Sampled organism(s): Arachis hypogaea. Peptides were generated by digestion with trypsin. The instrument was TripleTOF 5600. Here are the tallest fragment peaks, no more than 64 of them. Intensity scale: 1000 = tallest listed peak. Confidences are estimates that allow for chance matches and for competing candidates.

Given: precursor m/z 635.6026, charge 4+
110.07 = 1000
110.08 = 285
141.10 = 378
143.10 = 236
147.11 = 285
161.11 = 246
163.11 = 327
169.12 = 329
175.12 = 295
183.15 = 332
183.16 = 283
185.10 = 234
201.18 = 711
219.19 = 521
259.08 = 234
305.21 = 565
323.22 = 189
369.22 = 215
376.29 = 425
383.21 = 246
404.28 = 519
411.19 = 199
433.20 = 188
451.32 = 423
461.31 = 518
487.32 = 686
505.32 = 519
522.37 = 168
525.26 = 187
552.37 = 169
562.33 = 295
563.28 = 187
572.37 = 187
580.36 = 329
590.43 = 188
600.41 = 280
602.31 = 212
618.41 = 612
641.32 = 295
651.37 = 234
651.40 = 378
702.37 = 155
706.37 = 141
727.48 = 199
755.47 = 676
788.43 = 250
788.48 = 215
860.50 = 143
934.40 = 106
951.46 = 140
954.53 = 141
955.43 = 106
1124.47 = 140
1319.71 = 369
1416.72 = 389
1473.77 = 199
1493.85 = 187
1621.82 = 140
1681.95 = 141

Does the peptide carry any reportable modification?
Modified: yes (an iTRAQ 8-plex tag on the N-terminus and an iTRAQ 8-plex tag on K18).

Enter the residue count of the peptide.
A total of 18 residues.

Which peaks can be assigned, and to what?
110.07 [H immonium], 487.32 [b2-H2O], 755.47 [b4], 618.41 [b3], 305.21 [whole tag], 404.28 [b1], 505.32 [b2], 376.29 [a1], 451.32 [y1], 1416.72 [y10], 651.40 [y3], 1319.71 [y9], 580.36 [y2], 562.33 [b8++], 600.41 [b3-H2O], 369.22 [PITG internal], 411.19 [PPSE internal], 727.48 [a4], 1473.77 [y11]

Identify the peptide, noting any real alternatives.
(+304.21)-VTLHPITGPPSEFAHAEK(+304.21) 99%

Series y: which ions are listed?
y1, y2, y3, y9, y10 and y11.

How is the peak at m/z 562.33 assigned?
You are looking at b8++ at m/z 562.33, which corresponds to the first 8 residues (VTLHPITG), charge 2+.